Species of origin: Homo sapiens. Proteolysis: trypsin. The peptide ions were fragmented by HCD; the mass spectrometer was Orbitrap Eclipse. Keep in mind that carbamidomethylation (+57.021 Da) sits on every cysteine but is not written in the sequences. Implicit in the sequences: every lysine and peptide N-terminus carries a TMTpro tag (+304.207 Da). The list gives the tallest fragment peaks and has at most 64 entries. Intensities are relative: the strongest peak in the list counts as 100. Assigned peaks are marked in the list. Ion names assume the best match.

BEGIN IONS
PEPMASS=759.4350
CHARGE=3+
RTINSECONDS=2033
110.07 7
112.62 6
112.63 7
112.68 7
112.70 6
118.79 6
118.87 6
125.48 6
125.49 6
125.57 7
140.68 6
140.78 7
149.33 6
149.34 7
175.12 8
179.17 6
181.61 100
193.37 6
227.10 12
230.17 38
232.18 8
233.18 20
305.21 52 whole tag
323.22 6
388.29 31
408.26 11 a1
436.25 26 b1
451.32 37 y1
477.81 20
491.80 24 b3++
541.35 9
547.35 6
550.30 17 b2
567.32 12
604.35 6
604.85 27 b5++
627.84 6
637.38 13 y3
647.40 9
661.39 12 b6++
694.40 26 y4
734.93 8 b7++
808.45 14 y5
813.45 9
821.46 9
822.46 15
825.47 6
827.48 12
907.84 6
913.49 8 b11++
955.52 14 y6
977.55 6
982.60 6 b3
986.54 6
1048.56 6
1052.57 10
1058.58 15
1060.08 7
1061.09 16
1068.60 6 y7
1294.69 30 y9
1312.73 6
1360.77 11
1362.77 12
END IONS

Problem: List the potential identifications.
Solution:
- MNKPELFNGGEK, very strong, 99%

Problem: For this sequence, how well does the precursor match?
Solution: Theoretical m/z 759.4345; mass error +0.7 ppm.

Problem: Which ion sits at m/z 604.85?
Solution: m/z 604.85 is labelled b5++, which refers to the first 5 residues (MNKPE), charge 2+.

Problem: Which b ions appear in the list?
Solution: b1, b2, b3, b5, b6, b7 and b11.